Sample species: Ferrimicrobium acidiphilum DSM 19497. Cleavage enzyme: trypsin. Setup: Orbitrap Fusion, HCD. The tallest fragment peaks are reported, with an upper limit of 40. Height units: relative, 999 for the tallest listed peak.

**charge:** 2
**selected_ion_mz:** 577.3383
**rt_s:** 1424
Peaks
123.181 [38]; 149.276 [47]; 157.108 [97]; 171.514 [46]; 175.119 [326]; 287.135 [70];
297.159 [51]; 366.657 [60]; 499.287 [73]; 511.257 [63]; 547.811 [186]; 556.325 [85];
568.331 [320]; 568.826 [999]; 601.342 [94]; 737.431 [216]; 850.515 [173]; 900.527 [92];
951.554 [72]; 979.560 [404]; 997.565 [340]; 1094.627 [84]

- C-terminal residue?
  Arginine, R.

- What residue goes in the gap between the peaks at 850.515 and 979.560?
  Gap of 129.045 observed, consistent with residue mass 129.043 for glutamate (E).

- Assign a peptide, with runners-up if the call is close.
  RPQEILIER 0.99

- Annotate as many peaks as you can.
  {"175.119": "y1", "900.527": "y7", "997.565": "y8", "499.287": "y8 2+", "511.257": "b4", "737.431": "b6", "850.515": "b7", "979.560": "b8", "157.108": "y1-H2O", "287.135": "y2-NH3", "568.331": "p-H2O 2+", "568.826": "p-NH3 2+"}

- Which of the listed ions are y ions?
  y1, y7 and y8.

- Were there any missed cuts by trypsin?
  Missed cleavages: none.